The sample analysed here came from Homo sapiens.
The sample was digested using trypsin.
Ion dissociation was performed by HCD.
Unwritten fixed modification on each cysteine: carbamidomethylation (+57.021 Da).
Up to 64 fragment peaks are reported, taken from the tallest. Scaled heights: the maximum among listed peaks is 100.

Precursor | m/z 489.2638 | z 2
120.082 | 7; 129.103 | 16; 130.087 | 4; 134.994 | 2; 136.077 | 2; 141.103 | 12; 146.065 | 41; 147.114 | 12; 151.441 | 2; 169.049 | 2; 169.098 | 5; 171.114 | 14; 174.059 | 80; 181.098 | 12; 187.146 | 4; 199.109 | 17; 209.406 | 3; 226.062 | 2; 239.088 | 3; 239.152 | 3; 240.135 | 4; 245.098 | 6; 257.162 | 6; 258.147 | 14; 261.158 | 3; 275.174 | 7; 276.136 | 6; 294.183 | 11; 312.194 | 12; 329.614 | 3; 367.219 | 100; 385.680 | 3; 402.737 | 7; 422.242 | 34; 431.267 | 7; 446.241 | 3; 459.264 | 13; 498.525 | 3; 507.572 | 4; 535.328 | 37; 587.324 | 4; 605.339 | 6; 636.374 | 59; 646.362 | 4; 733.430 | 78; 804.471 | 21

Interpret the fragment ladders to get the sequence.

Given a precursor m/z of 489.2638 and a charge of 2+, the neutral mass equals 976.513 Da.

We read the y series from the C-terminus, starting from water plus a proton (19.018):
y1 147.114: +128.096 = K
y2 275.174: +128.060 = Q
y3 422.242: +147.068 = F
y4 535.328: +113.086 = L/I
y5 636.374: +101.046 = T
y6 733.430: +97.056 = P
y7 804.471: +71.041 = A
From the last y ion to the whole peptide (MH+): 173.05 = M with the terminal +42.01

b series, reading in from the N-terminus, initial value a proton (1.007):
b1 174.059: +173.052 = M with the terminal +42.01
b2 245.098: +71.039 = A

The sequence assigned to this spectrum is [Acetyl]-MAPTLFQK, and its computed mass is 976.505 Da. Telling L from I takes more than these masses.

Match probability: 99%
Matched peaks:
y1 +K: 147.114
y2 +Q: 275.174
y3 +F: 422.242
y4 +L: 535.328
y5 +T: 636.374
y6 +P: 733.430
y6++: 367.219
y7 +A: 804.471
y7++: 402.737
b1 +[Acetyl]-M: 174.059
b2 +A: 245.098
y1-H2O: 129.103
y1-NH3: 130.087
y2-H2O: 257.162
y2-NH3: 258.147
a1: 146.065
int AP-CO: 141.103
int AP: 169.098
int PT-CO: 171.114
int PT-H2O: 181.098
int PT: 199.109
int FQ: 276.136
int PTL-H2O: 294.183
int PTL: 312.194
int PTLF: 459.264
int PTLFQ: 587.324
imm F: 120.082